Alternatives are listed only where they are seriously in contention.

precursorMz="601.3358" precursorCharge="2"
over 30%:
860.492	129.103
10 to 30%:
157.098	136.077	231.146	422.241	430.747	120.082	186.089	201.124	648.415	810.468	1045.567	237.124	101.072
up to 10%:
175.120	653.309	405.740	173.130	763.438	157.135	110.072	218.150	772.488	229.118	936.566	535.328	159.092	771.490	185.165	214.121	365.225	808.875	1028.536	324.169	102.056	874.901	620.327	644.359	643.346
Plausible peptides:
* GVGQPDLLGFAK - firm, 99%
Elemental formula: C55H88N14O16
Calculated monoisotopic mass: 1200.6503 Da
Protein: SAM-dependent methyltransferase, MidA family (SAMN02745219_02514, A0A1M6J5F2)
Protein positions: 364-375
Assignments: y2 218.150, y3 365.225, y4 422.241, y5 535.328, y6 648.415, y7 763.438, y8 860.492, y8++ 430.747, y10 1045.567, b2 157.098, b3 214.121, y2-NH3 201.124, y10-NH3 1028.536, b4-H2O 324.169, a2 129.103, int GQ 186.089, int DL 229.118, int PDLLGF 643.346, immonium Q 101.072, immonium F 120.082

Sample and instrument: The material is from Desulfofundulus sp. TPOSR. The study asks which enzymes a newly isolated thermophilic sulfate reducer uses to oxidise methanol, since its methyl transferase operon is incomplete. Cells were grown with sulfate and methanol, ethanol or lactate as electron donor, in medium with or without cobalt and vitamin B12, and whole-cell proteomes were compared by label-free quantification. Experimental condition: strain: TPOSR (DSM 110707); genome: GCF_011393055.1; material: cells; treatment: lactate (20 mM) as electron donor; time: mid-exponential phase. Cleaved with trypsin. The peptide ions were fragmented by HCD; the mass spectrometer was Orbitrap Exploris 480.